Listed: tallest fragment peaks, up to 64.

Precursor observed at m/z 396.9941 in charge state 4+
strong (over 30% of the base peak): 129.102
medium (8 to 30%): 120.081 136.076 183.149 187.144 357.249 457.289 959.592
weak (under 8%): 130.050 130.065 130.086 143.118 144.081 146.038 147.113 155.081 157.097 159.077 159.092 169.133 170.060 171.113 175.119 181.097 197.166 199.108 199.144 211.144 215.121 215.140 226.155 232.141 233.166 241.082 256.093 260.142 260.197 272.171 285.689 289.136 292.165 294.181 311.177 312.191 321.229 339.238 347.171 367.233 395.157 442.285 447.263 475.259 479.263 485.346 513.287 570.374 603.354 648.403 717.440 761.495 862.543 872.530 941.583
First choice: GVMKPIPTLYKPLK
ID confidence: high
Formula: C76H129N17O17S; Theoretical neutral mass: 1583.9473 Da; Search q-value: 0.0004; Taxon: Priestia megaterium; Precursor neutral mass: 1583.947 Da; Order not fixed by the main ion series: G1-V2, M3-P5
Annotation: 129.102 = a2, 130.086 = y1-NH3, 136.076 = imm. Y, 147.113 = y1, 157.097 = b2, 171.113 = internal-PT-CO, 181.097 = internal-PT-H2O, 183.149 = internal-PI-CO, 187.144 = internal-TL-CO, 199.108 = internal-PT, 211.144 = internal-PI, 215.140 = internal-TL, 226.155 = internal-KP, 260.142 = a3, 260.197 = y2, 292.165 = internal-YK, 294.181 = internal-IPT-H2O, 312.191 = internal-IPT, 339.238 = y3-H2O, 357.249 = y3, 475.259 = internal-PTLY, 485.346 = y4, 513.287 = b5, 603.354 = internal-PTLYK, 648.403 = y5, 761.495 = y6, 862.543 = y7, 941.583 = y8-H2O, 959.592 = y8

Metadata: Sample: Priestia megaterium NBRC 15308 = ATCC 14581. Sample conditions: strain: NBRC 15308 (ATCC 14581). enzyme=trypsin. Recorded on Q Exactive.